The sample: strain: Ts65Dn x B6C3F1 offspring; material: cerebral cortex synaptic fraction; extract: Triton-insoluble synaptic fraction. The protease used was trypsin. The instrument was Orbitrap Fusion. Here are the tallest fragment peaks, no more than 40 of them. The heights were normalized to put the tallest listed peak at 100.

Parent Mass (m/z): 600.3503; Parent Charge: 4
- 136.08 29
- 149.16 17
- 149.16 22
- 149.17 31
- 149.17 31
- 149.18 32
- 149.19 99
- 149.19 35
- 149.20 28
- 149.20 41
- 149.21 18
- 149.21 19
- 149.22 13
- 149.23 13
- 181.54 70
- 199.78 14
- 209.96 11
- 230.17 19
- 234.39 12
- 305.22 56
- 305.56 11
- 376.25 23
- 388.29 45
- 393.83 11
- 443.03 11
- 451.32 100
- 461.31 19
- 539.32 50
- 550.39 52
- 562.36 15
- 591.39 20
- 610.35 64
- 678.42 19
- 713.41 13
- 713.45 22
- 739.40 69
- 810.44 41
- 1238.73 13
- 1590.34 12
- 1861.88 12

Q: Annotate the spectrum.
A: 451.32 is y1 | 550.39 is y2 | 713.45 is y3 | 376.25 is b1 | 539.32 is b2 | 610.35 is b3 | 739.40 is b4 | 810.44 is b5 | 678.42 is b7 2+ | 136.08 is Y immonium | 305.22 is intact tag

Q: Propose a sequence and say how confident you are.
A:
1) [+304.2071]-AYAEALK[+304.2071]ENSYVK[+304.2071]	99%